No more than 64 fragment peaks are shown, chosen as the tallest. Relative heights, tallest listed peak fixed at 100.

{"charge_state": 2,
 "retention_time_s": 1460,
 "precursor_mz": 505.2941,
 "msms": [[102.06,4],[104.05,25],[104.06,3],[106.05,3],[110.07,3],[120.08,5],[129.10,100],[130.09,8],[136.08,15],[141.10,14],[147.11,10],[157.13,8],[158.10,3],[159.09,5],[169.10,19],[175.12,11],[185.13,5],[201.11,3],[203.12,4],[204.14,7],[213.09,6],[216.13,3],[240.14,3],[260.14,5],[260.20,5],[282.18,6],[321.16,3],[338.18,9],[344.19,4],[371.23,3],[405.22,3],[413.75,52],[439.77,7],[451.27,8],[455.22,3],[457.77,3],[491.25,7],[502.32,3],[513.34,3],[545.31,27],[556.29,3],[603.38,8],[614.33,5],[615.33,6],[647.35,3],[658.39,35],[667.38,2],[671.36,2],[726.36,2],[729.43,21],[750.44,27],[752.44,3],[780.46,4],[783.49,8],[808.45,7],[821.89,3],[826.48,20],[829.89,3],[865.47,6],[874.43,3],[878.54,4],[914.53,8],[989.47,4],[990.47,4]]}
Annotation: immonium E at 102.06; immonium M at 104.05; immonium F at 120.08; y1-H2O at 129.10; y1-NH3 at 130.09; y1 at 147.11; b2 at 260.14; y2 at 260.20; y3-H2O at 371.23; y7++ at 439.77; y4 at 502.32; y5 at 603.38; y6 at 750.44; y7 at 878.54
Proposed sequence: MKFTIEIK
Posterior probability: 0.99
Modified residues: none; Chemical formula: C47H80N10O12S; Intensity explained: 35%; Bonds covered: 6 of 7; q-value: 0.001; Measured neutral mass: 1008.574 Da; Order not shown by the fragments: I5-E6

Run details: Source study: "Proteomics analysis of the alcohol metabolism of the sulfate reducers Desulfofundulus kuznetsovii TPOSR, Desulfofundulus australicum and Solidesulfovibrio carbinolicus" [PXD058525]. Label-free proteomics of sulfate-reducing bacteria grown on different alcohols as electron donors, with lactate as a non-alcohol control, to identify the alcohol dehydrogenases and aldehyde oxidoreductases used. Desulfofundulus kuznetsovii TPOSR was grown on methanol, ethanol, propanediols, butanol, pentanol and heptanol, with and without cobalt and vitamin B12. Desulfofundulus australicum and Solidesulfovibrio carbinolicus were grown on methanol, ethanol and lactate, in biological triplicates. The sample: material: cells; genotype: wild type; treatment: electron donor: ethanol; dose: 20 mM; medium: sulfate basal medium with cobalt and vitamin B12; time: mid-exponential phase. The protease used was trypsin. Recorded with HCD fragmentation (instrument: Orbitrap Exploris 480).